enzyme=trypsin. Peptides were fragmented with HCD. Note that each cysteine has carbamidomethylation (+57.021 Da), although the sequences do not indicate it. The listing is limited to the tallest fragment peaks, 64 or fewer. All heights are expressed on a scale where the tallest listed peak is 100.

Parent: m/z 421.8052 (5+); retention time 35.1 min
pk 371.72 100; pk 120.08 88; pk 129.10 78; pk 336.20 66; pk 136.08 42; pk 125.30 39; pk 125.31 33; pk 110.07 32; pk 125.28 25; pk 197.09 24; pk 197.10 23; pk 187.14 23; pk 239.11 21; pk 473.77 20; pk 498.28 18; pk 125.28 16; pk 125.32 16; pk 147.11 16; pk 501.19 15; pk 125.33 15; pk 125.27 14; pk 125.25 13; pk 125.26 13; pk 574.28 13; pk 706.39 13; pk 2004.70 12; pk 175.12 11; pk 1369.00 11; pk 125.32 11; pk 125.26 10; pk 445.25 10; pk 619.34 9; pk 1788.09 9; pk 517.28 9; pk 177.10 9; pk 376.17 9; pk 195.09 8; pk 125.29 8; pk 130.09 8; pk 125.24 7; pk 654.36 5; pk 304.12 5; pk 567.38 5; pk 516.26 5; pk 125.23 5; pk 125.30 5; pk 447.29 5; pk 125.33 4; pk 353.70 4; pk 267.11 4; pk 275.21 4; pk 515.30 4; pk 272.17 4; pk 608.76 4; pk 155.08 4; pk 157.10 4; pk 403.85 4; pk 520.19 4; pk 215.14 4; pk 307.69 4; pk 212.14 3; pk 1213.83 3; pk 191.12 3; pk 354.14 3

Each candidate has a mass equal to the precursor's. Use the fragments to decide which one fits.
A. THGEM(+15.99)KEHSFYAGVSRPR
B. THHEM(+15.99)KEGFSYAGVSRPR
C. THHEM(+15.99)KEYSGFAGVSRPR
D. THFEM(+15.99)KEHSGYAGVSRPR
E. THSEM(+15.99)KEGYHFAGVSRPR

THHEM(+15.99)KEYSGFAGVSRPR, labeled C.

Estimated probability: 0.99
What each peak is:
m/z 110.07: immonium H
m/z 120.08: immonium F
m/z 129.10: int GV-CO
m/z 136.08: immonium Y
m/z 157.10: int GV
m/z 175.12: y1
m/z 239.11: b2
m/z 267.11: int HE
m/z 272.17: y2
m/z 307.69: y5^2
m/z 336.20: y6^2
m/z 371.72: y7^2
m/z 376.17: b3
m/z 445.25: y8^2
m/z 473.77: y9^2
m/z 498.28: y4-NH3
m/z 515.30: y4
m/z 517.28: y10^2
m/z 608.76: b10^2
m/z 654.36: y6-NH3